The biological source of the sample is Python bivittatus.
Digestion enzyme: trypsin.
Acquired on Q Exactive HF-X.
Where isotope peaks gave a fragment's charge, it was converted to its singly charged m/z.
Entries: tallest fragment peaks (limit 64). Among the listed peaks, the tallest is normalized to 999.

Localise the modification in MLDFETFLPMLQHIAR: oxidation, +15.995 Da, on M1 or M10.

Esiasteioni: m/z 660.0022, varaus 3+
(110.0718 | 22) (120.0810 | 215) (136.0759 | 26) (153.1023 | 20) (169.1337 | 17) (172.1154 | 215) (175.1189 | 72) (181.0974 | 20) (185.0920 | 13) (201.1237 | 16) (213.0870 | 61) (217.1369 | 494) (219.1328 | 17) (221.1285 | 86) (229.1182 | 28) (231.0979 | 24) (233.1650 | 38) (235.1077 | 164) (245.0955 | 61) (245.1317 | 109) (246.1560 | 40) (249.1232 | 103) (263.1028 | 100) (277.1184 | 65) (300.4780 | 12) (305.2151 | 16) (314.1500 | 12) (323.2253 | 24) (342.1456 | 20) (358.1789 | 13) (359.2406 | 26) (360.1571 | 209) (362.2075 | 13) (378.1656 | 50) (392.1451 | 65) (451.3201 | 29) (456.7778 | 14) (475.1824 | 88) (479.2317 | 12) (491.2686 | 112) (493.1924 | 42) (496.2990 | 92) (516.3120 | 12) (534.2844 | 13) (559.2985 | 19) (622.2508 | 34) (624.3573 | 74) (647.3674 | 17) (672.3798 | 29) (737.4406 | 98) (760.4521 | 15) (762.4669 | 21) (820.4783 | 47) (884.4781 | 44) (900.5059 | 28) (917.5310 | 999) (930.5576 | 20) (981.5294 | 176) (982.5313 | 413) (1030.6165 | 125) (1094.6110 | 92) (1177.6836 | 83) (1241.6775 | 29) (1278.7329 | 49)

M10 bears the modification, and the peptide is MLDFETFLPM[+15.9949]LQHIAR. Ion(s) b3 at 360.1571, y8 2+ at 491.2686 and y8 at 981.5294: match for M10, no match for M1.

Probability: 0.99
Interpreted peaks:
m/z 175.1189: y1
m/z 246.1560: y2
m/z 359.2406: y3
m/z 496.2990: y4
m/z 624.3573: y5
m/z 737.4406: y6
m/z 884.4781: y7
m/z 981.5294: y8
m/z 491.2686: y8 2+
m/z 1094.6110: y9
m/z 1241.6775: y10
m/z 245.1317: b2
m/z 360.1571: b3
m/z 820.4783: y7-CH4SO
m/z 917.5310: y8-CH4SO
m/z 1030.6165: y9-CH4SO
m/z 1177.6836: y10-CH4SO
m/z 1278.7329: y11-CH4SO
m/z 342.1456: b3-H2O
m/z 217.1369: a2
m/z 358.1789: int. LPM[+15.9949]
m/z 362.2075: int. TFL
m/z 378.1656: int. FET
m/z 392.1451: int. DFE
m/z 493.1924: int. DFET
m/z 110.0718: imm(H)
m/z 120.0810: imm(F)